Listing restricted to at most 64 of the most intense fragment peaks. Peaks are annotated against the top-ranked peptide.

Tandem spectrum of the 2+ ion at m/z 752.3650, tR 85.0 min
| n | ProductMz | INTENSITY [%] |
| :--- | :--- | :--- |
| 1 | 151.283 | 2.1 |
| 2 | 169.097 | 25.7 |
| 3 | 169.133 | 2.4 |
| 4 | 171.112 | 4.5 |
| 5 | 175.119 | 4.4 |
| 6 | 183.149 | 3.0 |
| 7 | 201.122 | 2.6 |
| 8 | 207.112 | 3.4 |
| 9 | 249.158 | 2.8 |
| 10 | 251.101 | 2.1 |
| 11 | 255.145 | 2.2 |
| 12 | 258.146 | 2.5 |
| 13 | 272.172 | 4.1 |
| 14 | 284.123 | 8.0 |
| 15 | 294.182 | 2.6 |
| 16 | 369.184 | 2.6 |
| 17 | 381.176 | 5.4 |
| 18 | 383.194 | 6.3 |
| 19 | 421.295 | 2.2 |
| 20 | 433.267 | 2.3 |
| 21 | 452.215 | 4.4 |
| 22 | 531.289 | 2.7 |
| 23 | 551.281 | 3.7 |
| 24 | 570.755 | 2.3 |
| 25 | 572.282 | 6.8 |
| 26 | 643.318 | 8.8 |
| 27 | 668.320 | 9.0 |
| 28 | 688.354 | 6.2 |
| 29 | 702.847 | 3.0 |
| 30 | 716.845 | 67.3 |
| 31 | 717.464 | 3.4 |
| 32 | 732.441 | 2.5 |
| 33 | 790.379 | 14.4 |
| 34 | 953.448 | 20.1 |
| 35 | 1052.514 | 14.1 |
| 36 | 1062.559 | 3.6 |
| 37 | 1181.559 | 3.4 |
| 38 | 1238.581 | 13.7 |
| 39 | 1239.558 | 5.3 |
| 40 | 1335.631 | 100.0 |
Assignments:
m/z 169.097: b2
m/z 175.119: y1
m/z 255.145: y2-NH3
m/z 272.172: y2
m/z 284.123: int. PGE
m/z 369.184: y3-NH3
m/z 381.176: int. PPGE
m/z 383.194: int. PGEV
m/z 452.215: b5
m/z 551.281: b6
m/z 572.282: y5
m/z 643.318: y6
m/z 668.320: y12++
m/z 716.845: y13++
m/z 790.379: y7
m/z 953.448: y8
m/z 1052.514: y9
m/z 1181.559: y10
m/z 1238.581: y11
m/z 1335.631: y12
Putative peptide: APPGEVYFAGENPR - 0.99
Molecular formula: C68H98N18O21; Share of listed intensity explained: 84%; Bond coverage: 11 of 13; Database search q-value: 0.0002; Precursor neutral mass: 1502.715 Da; Cleavage: one end was not made by the enzyme; Order not shown by the fragments: G10-N12

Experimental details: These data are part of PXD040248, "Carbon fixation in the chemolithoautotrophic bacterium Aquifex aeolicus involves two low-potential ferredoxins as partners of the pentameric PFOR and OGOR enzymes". The sample was taken from Aquifex aeolicus. The sample: strain: VF5; material: cells; medium: SME mineral medium with thiosulfate under H2/CO2; time: late exponential phase; extract: total protein extract (5% SDS), S-Trap digestion. Digest: trypsin. The spectra come from Q Exactive, and fragmentation was by HCD.